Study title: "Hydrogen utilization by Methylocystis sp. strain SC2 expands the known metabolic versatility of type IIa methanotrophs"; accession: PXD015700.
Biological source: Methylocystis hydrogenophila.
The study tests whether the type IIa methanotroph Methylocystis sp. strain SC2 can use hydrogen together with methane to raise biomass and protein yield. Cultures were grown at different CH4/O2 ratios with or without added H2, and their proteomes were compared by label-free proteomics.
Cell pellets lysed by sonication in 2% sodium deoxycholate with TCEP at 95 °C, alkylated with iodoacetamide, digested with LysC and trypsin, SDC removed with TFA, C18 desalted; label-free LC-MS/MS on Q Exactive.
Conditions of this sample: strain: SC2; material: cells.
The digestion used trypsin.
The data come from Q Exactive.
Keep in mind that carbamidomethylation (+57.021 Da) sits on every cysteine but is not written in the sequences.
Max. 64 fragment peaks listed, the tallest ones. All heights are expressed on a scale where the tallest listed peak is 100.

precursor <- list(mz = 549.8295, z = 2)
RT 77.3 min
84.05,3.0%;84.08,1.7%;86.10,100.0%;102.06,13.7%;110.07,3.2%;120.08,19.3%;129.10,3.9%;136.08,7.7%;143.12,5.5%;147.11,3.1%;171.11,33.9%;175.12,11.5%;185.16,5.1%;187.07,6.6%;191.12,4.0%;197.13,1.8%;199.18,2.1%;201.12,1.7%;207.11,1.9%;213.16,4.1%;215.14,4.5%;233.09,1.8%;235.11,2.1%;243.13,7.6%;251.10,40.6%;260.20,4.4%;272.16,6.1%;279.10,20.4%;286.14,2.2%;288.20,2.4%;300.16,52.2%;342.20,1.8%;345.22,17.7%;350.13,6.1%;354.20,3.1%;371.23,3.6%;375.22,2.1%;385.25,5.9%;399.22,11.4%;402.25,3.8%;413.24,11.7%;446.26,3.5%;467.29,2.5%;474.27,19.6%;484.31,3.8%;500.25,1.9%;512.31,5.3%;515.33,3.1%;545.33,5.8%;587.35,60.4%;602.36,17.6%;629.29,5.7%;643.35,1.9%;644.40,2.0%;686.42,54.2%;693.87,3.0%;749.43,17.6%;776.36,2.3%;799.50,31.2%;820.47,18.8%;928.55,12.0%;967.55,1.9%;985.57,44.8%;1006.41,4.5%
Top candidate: IGELVIEGLR
How sure: high, 99%
Mods: none
Formula: C49H87N13O15
Precursor mass error: -0.0 ppm
Backbone bonds with an ion: 9 of 9
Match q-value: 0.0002
From protein: Transcriptional repressor NrdR (nrdR, A0A3G8M421)
Neutral mass: 1097.644 Da
Order not fixed by the main ion series: none
Ions assigned: 175.12 = y1+, 288.20 = y2+, 345.22 = y3+, 474.27 = y4+, 587.35 = y5+, 686.42 = y6+, 799.50 = y7+, 928.55 = y8+, 985.57 = y9+, 171.11 = b2+, 300.16 = b3+, 413.24 = b4+, 512.31 = b5+, 967.55 = y9-H2O+, 143.12 = a2+, 272.16 = a3+, 484.31 = a5+, 185.16 = LV-CO internal, 187.07 = GE internal, 213.16 = LV internal, 215.14 = EL-CO internal, 243.13 = EL internal, 342.20 = ELV internal, 399.22 = GELV internal, 84.05 = imm. E-H2O, 86.10 = imm. L/I, 102.06 = imm. E